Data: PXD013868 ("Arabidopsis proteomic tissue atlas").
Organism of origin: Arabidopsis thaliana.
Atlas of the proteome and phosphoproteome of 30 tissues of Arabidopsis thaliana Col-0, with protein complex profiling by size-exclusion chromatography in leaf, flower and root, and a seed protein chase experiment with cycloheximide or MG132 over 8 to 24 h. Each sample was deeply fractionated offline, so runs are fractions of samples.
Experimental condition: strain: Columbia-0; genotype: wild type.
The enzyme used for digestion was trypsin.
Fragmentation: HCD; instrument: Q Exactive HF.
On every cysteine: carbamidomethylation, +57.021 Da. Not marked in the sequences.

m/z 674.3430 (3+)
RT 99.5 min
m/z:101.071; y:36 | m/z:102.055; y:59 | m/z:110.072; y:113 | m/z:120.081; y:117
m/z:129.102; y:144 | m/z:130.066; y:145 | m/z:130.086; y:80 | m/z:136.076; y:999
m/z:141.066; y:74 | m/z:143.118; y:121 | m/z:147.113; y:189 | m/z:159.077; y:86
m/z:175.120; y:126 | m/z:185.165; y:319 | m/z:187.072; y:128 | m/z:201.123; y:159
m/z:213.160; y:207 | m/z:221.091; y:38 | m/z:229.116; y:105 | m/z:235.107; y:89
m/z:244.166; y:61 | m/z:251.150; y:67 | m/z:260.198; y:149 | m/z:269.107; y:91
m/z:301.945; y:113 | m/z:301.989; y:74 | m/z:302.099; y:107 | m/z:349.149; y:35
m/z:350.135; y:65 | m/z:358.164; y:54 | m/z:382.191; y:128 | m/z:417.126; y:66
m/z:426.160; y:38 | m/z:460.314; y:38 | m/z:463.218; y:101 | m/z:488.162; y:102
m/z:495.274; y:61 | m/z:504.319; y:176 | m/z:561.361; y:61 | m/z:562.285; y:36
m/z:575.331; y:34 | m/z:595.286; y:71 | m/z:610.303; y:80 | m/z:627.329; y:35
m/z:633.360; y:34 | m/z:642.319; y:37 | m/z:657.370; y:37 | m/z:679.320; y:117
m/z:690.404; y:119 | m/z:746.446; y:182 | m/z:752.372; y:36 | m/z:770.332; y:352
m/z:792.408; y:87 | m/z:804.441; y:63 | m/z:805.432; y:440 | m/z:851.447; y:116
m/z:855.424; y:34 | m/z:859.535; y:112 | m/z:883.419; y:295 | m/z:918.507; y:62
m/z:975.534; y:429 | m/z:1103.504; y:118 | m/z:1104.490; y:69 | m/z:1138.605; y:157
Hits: {"MHLIDCLYGLDETTVLK": "almost certain"}
Modifications: only the fixed ones
Calculated monoisotopic mass: 2020.0009 Da
Matched intensity: 64%
Bond coverage: 14 of 16
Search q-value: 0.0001
Neutral mass: 2020.007 Da
Peak identities: 102.06: imm(E); 110.07: imm(H); 129.10: y1-H2O; 130.09: y1-NH3; 136.08: imm(Y); 147.11: y1; 185.17: int VL-CO; 201.12: int TV; 213.16: int VL; 221.09: int YG; 229.12: int ID; 251.15: int HL; 260.20: y2; 269.11: b2; 358.16: int LDE; 382.19: b3; 460.31: y4; 495.27: b4; 561.36: y5; 610.30: b5; 690.40: y6; 770.33: b6; 805.43: y7; 855.42: a7; 883.42: b7; 918.51: y8; 975.53: y9; 1103.50: b9; 1138.61: y10